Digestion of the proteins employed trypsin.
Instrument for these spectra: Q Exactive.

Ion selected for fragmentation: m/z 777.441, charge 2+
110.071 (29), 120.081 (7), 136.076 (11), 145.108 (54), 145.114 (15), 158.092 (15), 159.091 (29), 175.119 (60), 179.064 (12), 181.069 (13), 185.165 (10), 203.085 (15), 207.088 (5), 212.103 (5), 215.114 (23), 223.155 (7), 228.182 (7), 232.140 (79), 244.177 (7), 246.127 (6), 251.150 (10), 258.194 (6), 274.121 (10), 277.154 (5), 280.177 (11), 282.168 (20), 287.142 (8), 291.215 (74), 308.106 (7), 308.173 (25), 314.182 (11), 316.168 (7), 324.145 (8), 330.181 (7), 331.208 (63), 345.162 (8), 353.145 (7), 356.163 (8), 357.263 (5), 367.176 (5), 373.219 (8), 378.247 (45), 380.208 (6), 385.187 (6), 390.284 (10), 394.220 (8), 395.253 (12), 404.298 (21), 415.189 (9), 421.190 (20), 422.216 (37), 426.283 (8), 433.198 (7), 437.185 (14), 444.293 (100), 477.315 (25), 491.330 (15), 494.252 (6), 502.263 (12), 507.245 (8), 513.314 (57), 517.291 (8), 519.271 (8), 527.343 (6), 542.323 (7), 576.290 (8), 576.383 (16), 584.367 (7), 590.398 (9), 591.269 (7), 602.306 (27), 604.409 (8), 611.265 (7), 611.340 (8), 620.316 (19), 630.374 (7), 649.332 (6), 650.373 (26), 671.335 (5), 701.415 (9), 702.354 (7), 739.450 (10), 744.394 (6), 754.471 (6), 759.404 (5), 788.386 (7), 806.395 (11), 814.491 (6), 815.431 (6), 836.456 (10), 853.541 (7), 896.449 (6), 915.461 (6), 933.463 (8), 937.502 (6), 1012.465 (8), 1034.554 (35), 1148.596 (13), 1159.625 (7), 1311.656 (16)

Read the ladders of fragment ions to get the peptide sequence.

The precursor ion at m/z 777.441 carries charge 2+, so its neutral mass is 1552.867 Da.

y series, C-terminal end first, starting from the mass of water plus a proton (19.018):
y1 291.215: +272.197 = K(+144.10)
y2 378.247: +87.032 = S
y3 477.315: +99.068 = V
y4 576.383: +99.068 = V
y5 739.450: +163.067 = Y
y? 1159.625: +420.175 = a gap of unknown composition
Remaining mass between the last y ion and MH+: 394.25 = a gap that could be H + L/I, after taking off the terminal +144.10

The b series goes from the N-terminus, and its starting value is a proton (1.007):
b1 282.168: +281.161 = H with the terminal +144.10
b2 395.253: +113.085 = L/I
b3 542.323: +147.070 = F
b4 702.354: +160.031 = C(+57.02)
b5 815.431: +113.077 = L/I

The match is (itraq4)-HLFC(cam)LYVVSK(itraq4) (calculated mass 1552.868 Da). The steps do not tell L from I, so the letters chosen there are not shown by the ladders.

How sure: high
Ions assigned:
110.071: immonium H
120.081: immonium F
136.076: immonium Y
145.108: tag ion
282.168: b1
291.215: y1
378.247: y2
395.253: b2
477.315: y3
542.323: b3
576.383: y4
702.354: b4
739.450: y5
815.431: b5
1159.625: y8